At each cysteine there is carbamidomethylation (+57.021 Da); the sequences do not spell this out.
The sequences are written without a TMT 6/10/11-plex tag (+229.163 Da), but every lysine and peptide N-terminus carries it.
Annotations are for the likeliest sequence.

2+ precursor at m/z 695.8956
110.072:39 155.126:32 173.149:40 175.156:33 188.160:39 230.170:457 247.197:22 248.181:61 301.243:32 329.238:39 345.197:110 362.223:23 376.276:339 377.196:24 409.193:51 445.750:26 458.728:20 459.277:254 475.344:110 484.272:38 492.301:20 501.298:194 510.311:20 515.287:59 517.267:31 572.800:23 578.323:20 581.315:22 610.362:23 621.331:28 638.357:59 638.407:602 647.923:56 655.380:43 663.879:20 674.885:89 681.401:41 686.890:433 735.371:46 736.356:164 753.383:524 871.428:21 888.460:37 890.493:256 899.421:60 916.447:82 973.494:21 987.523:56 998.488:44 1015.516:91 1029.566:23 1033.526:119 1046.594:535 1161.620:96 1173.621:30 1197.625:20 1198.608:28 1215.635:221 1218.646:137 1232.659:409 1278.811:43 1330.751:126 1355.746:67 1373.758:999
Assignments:
H immonium 110.072
cleaved tag 230.170
b1 345.197
y1 376.276
b4++ 377.196
RHD internal 409.193
y5++ 445.750
b5++ 458.728
y2 475.344
b2-NH3 484.272
b2 501.298
y6-NH3++ 515.287
a3 610.362
b3-NH3 621.331
b3 638.357
y3 638.407
precursor-H2O++ 686.890
b4-H2O 735.371
b4-NH3 736.356
b4 753.383
y5 890.493
b5-NH3 899.421
b5 916.447
a6 987.523
b6-NH3 998.488
b6 1015.516
y6-NH3 1029.566
y6 1046.594
Likeliest peptide: DRHDYVK
Estimated probability: 0.99
PTMs: only the fixed ones | Share of listed intensity explained: 57% | Bond coverage: 6 of 6 | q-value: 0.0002 | Residues the ladder does not order: none

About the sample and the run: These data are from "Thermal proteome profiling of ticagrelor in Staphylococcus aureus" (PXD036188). Sample source (organism): Staphylococcus aureus. Two-dimensional thermal proteome profiling (temperature and ticagrelor concentration) was used to find proteins whose stability or abundance changes when Staphylococcus aureus lysate or live cells are exposed to the antiplatelet drug ticagrelor. This was part of a study of drug combinations in Gram-positive bacteria, where ticagrelor synergised with cationic antibiotics. The sample: tmt mix: ticagrelor doses and temperatures (2D thermal proteome profiling). The sample was digested using trypsin. The instrument in this experiment was Q Exactive.